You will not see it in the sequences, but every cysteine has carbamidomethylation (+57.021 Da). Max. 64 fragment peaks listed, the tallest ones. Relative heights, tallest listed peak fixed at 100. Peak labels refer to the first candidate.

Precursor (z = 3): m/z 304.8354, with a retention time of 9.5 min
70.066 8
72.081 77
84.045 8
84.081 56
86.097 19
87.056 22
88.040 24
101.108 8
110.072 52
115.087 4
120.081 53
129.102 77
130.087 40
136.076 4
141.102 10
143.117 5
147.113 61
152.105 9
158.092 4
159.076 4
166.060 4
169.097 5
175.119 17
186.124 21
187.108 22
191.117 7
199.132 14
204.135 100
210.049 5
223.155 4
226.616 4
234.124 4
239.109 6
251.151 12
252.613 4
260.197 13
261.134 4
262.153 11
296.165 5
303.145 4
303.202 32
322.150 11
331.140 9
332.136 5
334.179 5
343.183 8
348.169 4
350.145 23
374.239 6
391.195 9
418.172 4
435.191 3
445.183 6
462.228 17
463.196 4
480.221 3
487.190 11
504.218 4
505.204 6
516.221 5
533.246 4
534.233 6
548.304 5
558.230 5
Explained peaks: 147.113 = y1 +K, 204.135 = y2 +G, 303.202 = y3 +V, 152.105 = y3++, 374.239 = y4 +A, 548.304 = y6 +SS, 343.183 = y7++ +H, 226.616 = b4++, 129.102 = y1-H2O, 130.087 = y1-NH3, 186.124 = y2-H2O, 187.108 = y2-NH3, 334.179 = y7-H2O++, 348.169 = b3-NH3, 87.056 = a1, 159.076 = int SA, 223.155 = int LH-CO, 251.151 = int LH, 72.081 = immonium V, 84.081 = immonium K-NH3, 86.097 = immonium L/I, 101.108 = immonium K, 110.072 = immonium H
Plausible peptides: {"NLHSSAVGK": "very strong"}
PTMs: none
Molecular formula: C38H65N13O13
Theoretical neutral mass: 911.4825 Da
Precursor mass error: +2.1 ppm
Explained intensity: 64%
Bonds covered: 7 of 8
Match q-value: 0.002

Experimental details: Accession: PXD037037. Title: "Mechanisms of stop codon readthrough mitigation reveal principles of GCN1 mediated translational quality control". Organisms in this study: Caenorhabditis elegans and Homo sapiens. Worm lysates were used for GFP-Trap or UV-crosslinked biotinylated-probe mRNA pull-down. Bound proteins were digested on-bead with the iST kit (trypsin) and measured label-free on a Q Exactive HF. Digestion: trypsin. Spectra were acquired by HCD fragmentation; the instrument was Q Exactive HF.